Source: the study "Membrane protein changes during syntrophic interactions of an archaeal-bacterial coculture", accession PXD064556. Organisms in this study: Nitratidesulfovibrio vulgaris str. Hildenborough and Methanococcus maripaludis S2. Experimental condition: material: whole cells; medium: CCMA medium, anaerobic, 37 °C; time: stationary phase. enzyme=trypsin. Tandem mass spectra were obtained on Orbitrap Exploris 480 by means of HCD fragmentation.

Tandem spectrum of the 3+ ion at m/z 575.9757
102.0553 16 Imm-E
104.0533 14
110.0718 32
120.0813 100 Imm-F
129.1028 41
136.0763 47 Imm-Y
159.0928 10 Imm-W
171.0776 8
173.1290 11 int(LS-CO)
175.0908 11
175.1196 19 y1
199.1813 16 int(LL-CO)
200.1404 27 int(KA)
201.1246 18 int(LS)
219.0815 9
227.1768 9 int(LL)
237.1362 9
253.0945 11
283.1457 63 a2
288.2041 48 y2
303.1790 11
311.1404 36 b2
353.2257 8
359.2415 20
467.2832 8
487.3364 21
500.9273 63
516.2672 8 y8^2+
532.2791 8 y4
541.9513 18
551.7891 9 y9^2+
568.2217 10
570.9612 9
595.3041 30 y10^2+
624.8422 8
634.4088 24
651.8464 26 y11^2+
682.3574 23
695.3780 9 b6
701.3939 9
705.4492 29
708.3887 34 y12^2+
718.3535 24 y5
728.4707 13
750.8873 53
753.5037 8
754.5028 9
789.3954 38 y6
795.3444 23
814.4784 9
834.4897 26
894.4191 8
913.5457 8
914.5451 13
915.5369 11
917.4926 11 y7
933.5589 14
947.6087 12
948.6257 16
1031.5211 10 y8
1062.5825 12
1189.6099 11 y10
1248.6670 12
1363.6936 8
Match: FYLLSANKAWEDLR
Posterior probability: 99%
Mods: none
Chemical formula: C81H120N20O22
Precursor error: +9.6 ppm
Matched intensity: 50%
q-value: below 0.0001
Protein's organism: Methanococcus maripaludis
Measured neutral mass: 1724.905 Da
Order not shown by the fragments: F1-Y2, E11-D12